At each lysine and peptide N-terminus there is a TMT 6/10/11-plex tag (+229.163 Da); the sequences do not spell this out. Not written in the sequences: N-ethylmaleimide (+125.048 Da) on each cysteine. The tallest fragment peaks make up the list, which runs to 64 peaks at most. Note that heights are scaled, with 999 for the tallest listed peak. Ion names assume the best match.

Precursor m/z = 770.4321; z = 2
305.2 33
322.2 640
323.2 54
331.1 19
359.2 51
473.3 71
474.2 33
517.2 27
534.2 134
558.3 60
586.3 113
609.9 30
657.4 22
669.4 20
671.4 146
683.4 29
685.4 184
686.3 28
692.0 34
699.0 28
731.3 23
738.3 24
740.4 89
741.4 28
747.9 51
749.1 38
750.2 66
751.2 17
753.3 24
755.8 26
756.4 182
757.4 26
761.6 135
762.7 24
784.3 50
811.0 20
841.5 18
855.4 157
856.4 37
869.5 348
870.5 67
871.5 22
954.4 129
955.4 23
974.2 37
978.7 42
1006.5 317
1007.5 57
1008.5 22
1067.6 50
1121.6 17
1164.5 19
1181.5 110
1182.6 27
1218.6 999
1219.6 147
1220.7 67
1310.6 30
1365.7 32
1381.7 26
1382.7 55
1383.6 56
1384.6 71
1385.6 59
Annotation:
* 322.2 = y2 +FR
* 534.2 = y4 +PD
* 671.4 = y5 +H
* 784.3 = y6 +I
* 855.4 = y7 +A
* 954.4 = y8 +V
* 1067.6 = y9 +L
* 1181.5 = y10 +N
* 359.2 = b1 +E
* 473.3 = b2 +N
* 586.3 = b3 +L
* 685.4 = b4 +V
* 756.4 = b5 +A
* 869.5 = b6 +I
* 1006.5 = b7 +H
* 1218.6 = b9 +PD
* 1365.7 = b10 +F
* 305.2 = y2-NH3
* 517.2 = y4-NH3
* 1164.5 = y10-NH3
* 738.3 = b5-H2O
* 331.1 = a1
* 558.3 = a3
* 657.4 = a4
* 841.5 = a6
* 761.6 = prec-H2O++
* 686.3 = b4 isotope
* 757.4 = b5 isotope
* 856.4 = y7 isotope
* 870.5 = b6 isotope
* 955.4 = y8 isotope
* 1007.5 = b7 isotope
* 1182.6 = y10 isotope
* 1219.6 = b9 isotope
Candidates: {"ENLVAIHPDFR": "99%"}
Modified residues: only the fixed ones; Formula: C67[13C]4H111N18[15N]O19; Precursor mass error: +5.7 ppm; Share of listed intensity explained: 80%; Cleavages seen: 9 of 10; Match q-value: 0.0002; Organism: Mus musculus; Precursor neutral mass: 1538.850 Da; Stretches of unproven order: P8-D9

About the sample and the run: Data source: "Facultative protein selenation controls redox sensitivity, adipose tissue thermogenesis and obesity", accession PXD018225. organism=Mus musculus. Proteolysis was carried out with trypsin. The measurements used LTQ Orbitrap Velos as the mass spectrometer and CID for fragmentation. Fragment tolerance: 0.5 m/z.